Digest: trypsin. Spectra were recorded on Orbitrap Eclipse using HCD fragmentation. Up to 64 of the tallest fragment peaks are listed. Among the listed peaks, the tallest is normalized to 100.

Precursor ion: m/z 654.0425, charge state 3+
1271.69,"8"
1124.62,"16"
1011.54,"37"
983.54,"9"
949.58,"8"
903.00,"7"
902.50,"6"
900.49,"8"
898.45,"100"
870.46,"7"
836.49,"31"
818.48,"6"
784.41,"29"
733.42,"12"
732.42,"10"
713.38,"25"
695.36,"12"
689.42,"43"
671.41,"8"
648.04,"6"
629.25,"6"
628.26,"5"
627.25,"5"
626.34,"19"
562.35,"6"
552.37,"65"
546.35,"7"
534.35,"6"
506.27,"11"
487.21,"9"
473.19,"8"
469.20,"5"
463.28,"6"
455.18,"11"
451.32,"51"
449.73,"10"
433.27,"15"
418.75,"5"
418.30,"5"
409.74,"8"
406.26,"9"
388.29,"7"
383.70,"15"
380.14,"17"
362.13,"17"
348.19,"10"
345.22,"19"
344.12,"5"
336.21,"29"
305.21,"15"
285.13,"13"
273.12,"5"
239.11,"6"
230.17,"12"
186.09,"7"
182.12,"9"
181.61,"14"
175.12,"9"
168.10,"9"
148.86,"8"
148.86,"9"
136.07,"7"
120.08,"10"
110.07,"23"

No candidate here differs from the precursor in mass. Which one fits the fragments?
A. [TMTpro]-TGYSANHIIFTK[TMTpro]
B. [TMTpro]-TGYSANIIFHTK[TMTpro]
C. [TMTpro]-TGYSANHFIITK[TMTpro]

Chosen: B ([TMTpro]-TGYSANIIFHTK[TMTpro]). b and y ions with a match: 8 for A, 16 for B and 8 for C.

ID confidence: 99%
Labelled peaks:
  898.45 b(6)
  552.37 y(2)
  451.32 y(1)
  689.42 y(3)
  1011.54 b(7)
  836.49 y(4)
  336.21 y(3)-H2O²⁺
  784.41 b(5)
  713.38 b(4)
  110.07 immonium H
  626.34 b(3)
  345.22 y(3)²⁺
  1124.62 b(8)
  305.21 intact tag
  285.13 internal FH
  695.36 b(4)-H2O
  120.08 immonium F
  406.26 b(1)
  983.54 a(7)
  1271.69 b(9)
  949.58 y(5)
  671.41 y(3)-H2O
  409.74 y(4)-H2O²⁺
  136.07 immonium Y
  870.46 a(6)
  186.09 internal AN
  648.04 parent-H2O³⁺
  463.28 b(2)
  818.48 y(4)-H2O
  534.35 y(2)-H2O
  239.11 internal HT
  418.75 y(4)²⁺
  273.12 internal SAN